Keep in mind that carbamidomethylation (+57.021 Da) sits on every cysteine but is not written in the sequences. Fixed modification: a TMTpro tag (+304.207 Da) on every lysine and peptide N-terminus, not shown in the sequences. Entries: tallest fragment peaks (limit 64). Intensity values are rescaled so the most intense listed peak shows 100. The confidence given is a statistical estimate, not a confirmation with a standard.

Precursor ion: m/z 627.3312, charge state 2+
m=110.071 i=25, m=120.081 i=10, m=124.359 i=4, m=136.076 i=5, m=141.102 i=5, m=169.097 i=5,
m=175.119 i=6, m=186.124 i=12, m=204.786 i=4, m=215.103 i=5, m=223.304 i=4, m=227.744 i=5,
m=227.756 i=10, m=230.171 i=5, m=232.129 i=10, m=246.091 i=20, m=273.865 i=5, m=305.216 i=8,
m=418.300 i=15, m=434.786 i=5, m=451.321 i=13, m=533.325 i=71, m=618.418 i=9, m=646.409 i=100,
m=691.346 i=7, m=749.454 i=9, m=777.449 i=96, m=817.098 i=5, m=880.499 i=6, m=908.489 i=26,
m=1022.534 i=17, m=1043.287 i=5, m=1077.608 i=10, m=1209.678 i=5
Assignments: {"y2-NH3": 215.103, "y2": 232.129, "int. MN": 246.091, "intact tag": 305.216, "b1": 418.300, "b2": 533.325, "a3": 618.418, "b3": 646.409, "a4": 749.454, "b4": 777.449, "a5": 880.499, "b5": 908.489, "b6": 1022.534}
Candidate: LDLMMNVN
Assignment confidence: firm
Formula: C47[13C]7H93N11[15N]2O16S2 | Calculated mass: 1252.6480 Da | Precursor mass error: -0.1 ppm | Intensity explained: 72% | Backbone bonds with an ion: 6 of 7 | Protein match: Hydroxysteroid dehydrogenase-like protein 2 (HSDL2, Q6YN16) | Residues: 118-125 | Protein's organism: Homo sapiens | Neutral mass: 1252.648 Da | Peptide ends: one end was not made by the enzyme

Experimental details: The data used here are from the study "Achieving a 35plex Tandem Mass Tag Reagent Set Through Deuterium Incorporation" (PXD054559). The sample derives from Homo sapiens. Experimental condition: material: cells. Digested with trypsin. Fragmentation: HCD.